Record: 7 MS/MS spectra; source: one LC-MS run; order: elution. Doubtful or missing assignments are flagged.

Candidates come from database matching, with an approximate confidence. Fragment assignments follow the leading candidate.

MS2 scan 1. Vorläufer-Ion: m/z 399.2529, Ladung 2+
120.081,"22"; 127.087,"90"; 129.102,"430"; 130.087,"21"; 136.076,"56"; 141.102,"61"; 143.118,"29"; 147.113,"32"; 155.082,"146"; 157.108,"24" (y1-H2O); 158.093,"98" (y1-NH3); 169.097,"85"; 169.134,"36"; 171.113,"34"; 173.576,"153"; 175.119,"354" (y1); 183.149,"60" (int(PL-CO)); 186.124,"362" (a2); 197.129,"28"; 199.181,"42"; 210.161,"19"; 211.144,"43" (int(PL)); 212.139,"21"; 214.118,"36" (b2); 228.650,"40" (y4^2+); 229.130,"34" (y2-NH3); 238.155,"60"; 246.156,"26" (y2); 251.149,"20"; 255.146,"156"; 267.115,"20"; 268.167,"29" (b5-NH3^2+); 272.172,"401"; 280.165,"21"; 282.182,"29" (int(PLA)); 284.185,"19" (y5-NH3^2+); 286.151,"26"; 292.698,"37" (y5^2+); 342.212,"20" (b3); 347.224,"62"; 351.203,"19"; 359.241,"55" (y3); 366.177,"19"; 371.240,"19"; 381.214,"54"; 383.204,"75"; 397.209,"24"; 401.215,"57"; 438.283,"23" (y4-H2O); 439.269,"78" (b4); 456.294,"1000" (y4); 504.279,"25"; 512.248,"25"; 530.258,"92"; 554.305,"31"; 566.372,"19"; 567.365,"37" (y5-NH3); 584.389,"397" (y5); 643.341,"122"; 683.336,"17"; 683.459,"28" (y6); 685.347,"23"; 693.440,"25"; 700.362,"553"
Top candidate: NVKPLAR (prob. 0.99)
Formula: C35H64N12O9
Precursor mass error: -0.8 ppm
Explained intensity: 46%
Backbone bonds with an ion: 6 of 6
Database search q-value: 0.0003
From protein: Acetyl-CoA acetyltransferase, mitochondrial (Acat1, Q8QZT1)
Observed mass: 796.491 Da

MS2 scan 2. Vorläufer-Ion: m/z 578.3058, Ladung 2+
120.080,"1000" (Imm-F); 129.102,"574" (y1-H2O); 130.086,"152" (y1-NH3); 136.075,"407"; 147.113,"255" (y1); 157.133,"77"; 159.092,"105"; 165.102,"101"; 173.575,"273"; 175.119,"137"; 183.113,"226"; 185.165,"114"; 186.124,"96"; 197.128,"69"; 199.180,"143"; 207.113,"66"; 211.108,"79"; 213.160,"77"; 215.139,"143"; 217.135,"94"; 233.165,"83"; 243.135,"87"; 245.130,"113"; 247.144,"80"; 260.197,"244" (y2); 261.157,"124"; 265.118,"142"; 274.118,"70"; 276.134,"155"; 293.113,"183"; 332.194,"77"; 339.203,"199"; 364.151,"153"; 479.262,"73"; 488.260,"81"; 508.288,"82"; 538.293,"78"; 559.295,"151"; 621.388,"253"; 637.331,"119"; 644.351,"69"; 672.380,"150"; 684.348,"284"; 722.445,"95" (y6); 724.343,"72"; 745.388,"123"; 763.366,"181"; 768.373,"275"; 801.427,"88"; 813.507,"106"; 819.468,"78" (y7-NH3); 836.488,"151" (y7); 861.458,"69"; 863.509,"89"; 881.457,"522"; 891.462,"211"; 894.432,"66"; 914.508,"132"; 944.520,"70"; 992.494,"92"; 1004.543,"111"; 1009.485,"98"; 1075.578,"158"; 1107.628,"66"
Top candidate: DGFNTFTILK (prob. 0.90)
Formula: C54H82N12O16
Precursor mass error: -0.1 ppm
Explained intensity: 25%
Backbone bonds with an ion: 4 of 9
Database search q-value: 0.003
Observed mass: 1154.597 Da

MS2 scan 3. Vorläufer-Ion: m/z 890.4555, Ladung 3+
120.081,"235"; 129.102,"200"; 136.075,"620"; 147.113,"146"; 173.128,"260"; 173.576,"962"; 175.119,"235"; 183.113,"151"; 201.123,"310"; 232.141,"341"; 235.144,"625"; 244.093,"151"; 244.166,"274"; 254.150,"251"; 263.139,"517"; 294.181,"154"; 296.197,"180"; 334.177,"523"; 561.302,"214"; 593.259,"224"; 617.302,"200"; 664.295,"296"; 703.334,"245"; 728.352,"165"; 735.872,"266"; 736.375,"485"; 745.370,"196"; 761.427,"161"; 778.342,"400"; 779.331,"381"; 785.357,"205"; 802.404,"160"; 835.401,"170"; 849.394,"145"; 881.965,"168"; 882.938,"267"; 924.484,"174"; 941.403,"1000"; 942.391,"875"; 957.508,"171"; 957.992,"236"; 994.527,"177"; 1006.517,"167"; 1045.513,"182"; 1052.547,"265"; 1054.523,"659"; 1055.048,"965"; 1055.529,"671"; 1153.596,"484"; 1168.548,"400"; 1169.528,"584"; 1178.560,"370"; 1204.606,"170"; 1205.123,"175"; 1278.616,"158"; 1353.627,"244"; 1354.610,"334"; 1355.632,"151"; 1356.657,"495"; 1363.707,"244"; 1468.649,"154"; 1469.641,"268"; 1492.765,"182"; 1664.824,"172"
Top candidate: unidentified
Observed mass: 2668.345 Da

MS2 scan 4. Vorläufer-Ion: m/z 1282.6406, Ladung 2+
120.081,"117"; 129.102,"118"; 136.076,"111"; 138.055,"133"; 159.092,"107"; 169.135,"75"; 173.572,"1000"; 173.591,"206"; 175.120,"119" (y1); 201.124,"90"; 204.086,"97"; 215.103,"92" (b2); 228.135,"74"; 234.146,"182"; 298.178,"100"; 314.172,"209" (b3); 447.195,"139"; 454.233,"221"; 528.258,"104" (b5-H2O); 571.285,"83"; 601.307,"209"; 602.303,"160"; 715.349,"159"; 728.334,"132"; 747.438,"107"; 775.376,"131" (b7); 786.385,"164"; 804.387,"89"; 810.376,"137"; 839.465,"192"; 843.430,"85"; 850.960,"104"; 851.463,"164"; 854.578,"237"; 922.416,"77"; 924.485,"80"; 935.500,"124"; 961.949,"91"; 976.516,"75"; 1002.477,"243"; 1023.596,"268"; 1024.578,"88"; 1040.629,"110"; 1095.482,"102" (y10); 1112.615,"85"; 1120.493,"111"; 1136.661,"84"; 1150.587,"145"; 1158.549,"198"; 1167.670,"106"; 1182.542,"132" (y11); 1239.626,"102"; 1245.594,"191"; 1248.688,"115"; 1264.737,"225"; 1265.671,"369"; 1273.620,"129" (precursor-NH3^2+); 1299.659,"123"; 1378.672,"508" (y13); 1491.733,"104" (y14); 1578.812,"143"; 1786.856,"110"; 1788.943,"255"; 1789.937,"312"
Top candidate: DVVMTQTPLSLPVSLGDQASISC[+45.9877]R isolated at M+1 (prob. 0.90)
Formula: C107H183N29O37S3
Explained intensity: 16%
Backbone bonds with an ion: 8 of 23
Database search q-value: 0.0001
Observed mass: 2563.267 Da (M+1 peak)

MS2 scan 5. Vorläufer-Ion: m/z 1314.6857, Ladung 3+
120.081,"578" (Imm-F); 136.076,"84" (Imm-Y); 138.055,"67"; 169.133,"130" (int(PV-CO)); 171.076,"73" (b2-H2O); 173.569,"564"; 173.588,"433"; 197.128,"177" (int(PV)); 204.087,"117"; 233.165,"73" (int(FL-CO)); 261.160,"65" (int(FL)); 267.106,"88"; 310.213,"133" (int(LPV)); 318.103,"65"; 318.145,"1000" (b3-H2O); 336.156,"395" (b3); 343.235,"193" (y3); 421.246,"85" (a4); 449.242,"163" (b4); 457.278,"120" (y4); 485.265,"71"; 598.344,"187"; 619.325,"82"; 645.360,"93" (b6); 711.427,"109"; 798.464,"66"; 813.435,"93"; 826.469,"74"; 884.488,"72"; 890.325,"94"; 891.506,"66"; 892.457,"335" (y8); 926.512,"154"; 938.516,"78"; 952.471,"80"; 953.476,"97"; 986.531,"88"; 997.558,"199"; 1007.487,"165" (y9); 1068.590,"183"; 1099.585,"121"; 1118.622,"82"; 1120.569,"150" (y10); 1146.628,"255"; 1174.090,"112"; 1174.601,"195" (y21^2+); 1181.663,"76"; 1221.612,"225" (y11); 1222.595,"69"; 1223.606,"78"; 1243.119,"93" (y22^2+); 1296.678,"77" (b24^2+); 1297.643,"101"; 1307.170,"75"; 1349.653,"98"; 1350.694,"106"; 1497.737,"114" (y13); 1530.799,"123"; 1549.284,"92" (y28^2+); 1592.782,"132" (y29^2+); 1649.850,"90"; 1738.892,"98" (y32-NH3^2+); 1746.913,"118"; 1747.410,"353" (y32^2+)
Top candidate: STFLPVLSSVQNLAHPPEVVLTDFQ[+0.9840]TLDGSQYNPVK (prob. 0.65); else STFLPVLSSVQN[+0.9840]LAHPPEVVLTDFQTLDGSQYNPVK (prob. 0.05)
Observed mass: 3941.035 Da

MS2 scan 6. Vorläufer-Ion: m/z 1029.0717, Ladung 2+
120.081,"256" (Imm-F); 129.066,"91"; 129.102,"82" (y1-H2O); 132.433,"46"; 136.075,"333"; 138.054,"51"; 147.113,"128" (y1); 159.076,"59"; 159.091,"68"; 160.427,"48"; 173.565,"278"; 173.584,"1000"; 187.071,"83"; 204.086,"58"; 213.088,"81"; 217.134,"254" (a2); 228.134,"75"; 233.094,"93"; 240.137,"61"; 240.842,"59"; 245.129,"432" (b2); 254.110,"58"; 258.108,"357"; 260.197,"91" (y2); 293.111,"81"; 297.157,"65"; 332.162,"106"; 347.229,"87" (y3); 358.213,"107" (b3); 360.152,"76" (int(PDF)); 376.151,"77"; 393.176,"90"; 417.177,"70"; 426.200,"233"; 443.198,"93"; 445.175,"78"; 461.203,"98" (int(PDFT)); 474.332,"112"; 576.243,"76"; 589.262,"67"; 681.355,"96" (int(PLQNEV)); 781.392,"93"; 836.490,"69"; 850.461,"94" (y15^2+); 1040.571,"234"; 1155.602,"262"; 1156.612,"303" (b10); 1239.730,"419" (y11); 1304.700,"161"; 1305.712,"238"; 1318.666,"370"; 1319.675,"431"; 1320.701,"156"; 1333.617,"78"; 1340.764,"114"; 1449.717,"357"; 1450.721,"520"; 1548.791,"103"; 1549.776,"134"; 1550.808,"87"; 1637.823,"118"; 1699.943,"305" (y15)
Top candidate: PFIPDFTPLQNEVLVSLK (prob. 0.90)
Formula: C98H153N21O27
Precursor mass error: +2.1 ppm
Explained intensity: 27%
Backbone bonds with an ion: 7 of 17
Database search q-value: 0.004
From protein: Protein LEG1 homolog (Leg1, Q8C6C9)
Observed mass: 2056.129 Da

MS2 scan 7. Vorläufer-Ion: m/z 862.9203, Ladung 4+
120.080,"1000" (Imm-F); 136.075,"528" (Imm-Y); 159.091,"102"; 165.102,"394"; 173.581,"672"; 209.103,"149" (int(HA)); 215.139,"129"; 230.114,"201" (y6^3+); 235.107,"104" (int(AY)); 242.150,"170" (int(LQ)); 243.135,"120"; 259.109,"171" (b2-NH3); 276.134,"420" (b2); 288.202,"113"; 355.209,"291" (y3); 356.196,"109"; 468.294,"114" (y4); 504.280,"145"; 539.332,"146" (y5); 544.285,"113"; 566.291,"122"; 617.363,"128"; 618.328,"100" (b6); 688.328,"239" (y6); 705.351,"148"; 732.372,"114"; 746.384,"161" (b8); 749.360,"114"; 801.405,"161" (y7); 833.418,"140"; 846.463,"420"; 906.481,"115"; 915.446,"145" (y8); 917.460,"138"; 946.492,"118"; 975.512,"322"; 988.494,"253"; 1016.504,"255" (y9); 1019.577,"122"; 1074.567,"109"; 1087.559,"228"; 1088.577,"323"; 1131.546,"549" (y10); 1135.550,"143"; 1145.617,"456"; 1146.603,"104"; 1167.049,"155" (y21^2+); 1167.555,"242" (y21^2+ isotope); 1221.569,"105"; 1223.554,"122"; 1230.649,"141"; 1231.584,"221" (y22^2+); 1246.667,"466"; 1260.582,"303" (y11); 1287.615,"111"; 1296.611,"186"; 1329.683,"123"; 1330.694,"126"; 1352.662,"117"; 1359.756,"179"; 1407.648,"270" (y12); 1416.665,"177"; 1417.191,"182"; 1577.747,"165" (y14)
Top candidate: FQSAAIGALQEASEAYLVGLFEDTNLC[+45.9877]AIHAK with a sodium ion in place of a proton (+21.982 Da); the site is not settled (prob. 0.90)
Observed mass: 3447.652 Da

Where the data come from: Species of origin: Mus musculus. Conditions of this sample: material: lacrimal gland; strain: NOR/LtJ (NOD-derived); health: Sjögren's disease model (dry eye); time: 38 weeks of age; extract: urea lysate, S-Trap tryptic digest. Digestion was done with trypsin. The instrument in this experiment was Orbitrap Fusion ETD; ions were fragmented by HCD.